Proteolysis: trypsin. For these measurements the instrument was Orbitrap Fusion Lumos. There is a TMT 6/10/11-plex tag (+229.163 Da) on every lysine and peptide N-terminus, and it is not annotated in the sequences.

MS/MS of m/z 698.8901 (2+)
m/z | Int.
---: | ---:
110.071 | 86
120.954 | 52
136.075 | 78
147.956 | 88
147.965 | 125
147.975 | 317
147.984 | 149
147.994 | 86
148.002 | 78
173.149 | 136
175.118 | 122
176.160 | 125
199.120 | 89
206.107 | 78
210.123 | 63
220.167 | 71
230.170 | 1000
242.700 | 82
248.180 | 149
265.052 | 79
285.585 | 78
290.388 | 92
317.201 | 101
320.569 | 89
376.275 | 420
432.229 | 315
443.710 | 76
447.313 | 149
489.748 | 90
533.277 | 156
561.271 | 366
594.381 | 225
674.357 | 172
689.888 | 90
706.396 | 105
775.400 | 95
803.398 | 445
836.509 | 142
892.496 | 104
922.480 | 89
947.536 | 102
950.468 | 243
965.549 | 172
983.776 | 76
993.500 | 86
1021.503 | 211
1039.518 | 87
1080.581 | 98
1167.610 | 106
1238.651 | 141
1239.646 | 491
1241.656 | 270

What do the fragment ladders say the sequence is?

The precursor ion (m/z 698.8901, charge 2+) has a neutral mass of 1395.766 Da.

Reading the y ions from the C-terminus, with water plus a proton (19.018) as the start:
y1 376.275: +357.257 = K(+229.16)
y2 447.313: +71.038 = A
y3 594.381: +147.068 = F
y5 836.509: +242.128 = perhaps E + L/I (order unknown)
y6 965.549: +129.040 = E
y7 1080.581: +115.032 = D
From: last y ion; to: whole peptide (MH+); difference: 316.19 = S with the terminal +229.16

Take a proton (1.007) as the start and read the b series from the N-terminus:
b1 317.201: +316.194 = S with the terminal +229.16
b2 432.229: +115.028 = D
b3 561.271: +129.042 = E
b4 674.357: +113.086 = L/I
b5 803.398: +129.041 = E
b6 950.468: +147.070 = F
b7 1021.503: +71.035 = A
From the end of the b ladder to the whole peptide (MH+, less water): 357.26 = K(+229.16)

The peptide matched here is SDELEFAK; its mass is calculated as 1395.765 Da. The masses do not tell L from I, so that choice is not read from the ladders.

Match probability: 99%
Ions assigned: 376.28 -> y1, 447.31 -> y2, 594.38 -> y3, 836.51 -> y5, 965.55 -> y6, 1080.58 -> y7, 317.20 -> b1, 432.23 -> b2, 561.27 -> b3, 674.36 -> b4, 803.40 -> b5, 950.47 -> b6, 1021.50 -> b7, 706.40 -> y4-NH3, 947.54 -> y6-H2O, 533.28 -> a3, 775.40 -> a5, 689.89 -> p-H2O 2+, 230.17 -> intact tag